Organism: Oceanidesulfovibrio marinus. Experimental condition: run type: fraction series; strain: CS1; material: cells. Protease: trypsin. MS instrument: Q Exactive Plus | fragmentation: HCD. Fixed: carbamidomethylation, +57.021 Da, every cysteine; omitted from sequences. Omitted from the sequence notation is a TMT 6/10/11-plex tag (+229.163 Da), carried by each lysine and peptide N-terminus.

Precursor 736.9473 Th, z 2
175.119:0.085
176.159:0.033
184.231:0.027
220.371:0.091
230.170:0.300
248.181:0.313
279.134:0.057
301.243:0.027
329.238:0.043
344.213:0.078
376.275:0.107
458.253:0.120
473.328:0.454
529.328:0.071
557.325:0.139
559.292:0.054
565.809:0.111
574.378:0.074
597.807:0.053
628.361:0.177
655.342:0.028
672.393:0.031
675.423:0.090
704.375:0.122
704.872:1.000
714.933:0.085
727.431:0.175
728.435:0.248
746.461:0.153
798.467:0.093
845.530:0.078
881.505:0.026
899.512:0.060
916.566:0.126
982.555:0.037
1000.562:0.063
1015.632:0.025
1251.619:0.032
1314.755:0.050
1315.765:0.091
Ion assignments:
230.17: tag ion
344.21: b1
376.28: y1
458.25: b2
473.33: y2
529.33: a3
557.33: b3
574.38: y3
628.36: b4
675.42: y4
727.43: b5
728.44: parent-NH3 2+
746.46: y5
798.47: b6
845.53: y6
881.51: b7-H2O
899.51: b7
916.57: y7
982.56: b8-H2O
1000.56: b8
1015.63: y8
Likeliest peptide: NNVAVATTPK
Chance of being right: 0.99
Next best: none in contention
Mods: only the fixed ones | Calculated monoisotopic mass: 1471.8764 Da | Precursor mass error: +2.5 ppm | Matched intensity: 54% | Backbone bonds with an ion: 9 of 9 | Measured neutral mass: 1471.880 Da | Order taken from the database: none